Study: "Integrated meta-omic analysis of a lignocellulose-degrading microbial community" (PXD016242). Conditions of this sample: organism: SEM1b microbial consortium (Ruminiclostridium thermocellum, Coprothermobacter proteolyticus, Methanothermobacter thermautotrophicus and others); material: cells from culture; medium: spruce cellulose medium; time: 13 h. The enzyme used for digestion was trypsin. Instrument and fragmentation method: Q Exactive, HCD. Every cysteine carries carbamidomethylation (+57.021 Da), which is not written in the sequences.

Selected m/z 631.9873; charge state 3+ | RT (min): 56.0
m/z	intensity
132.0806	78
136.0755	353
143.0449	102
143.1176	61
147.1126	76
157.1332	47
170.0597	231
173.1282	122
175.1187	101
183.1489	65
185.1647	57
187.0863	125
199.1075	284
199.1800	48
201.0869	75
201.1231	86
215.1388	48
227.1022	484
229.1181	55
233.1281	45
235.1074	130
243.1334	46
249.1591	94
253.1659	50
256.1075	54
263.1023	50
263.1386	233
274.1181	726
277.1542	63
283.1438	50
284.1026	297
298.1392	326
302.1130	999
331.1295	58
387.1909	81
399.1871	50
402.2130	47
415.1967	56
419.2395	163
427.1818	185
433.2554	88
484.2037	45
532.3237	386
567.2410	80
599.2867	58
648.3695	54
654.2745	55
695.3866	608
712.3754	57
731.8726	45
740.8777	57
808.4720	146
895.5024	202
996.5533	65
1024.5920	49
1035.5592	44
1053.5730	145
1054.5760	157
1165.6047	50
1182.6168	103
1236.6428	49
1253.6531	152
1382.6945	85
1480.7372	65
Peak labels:
y2	263.1386
y3	419.2395
y4	532.3237
y5	695.3866
y6	808.4720
y7	895.5024
y8	996.5533
y9	1053.5730
y10	1182.6168
y11	1253.6531
y12	1382.6945
b2	302.1130
b3	415.1967
y3-NH3	402.2130
y9-H2O	1035.5592
b2-H2O	284.1026
a2	274.1181
int(SL-CO)	173.1282
int(PE-CO)	199.1075
int(EA)	201.0869
int(SL)	201.1231
int(PE)	227.1022
int(LY-CO)	249.1591
int(LY)	277.1542
int(PEA)	298.1392
int(PEAE)	427.1818
int(YIR)	433.2554
int(PEAEG)	484.2037
imm(Y)	136.0755
y9 isotope	1054.5760
Peptide candidates: {"DWIPEAEGTSLYIRPF": "high, 98%"}
Mods: none
Calculated monoisotopic mass: 1892.9309 Da
Error: +4.9 ppm
Intensity explained: 75%
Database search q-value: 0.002
Organism: Acetivibrio thermocellus
Cleavage: one end was not made by the enzyme
Order taken from the database: D1-W2, P15-F16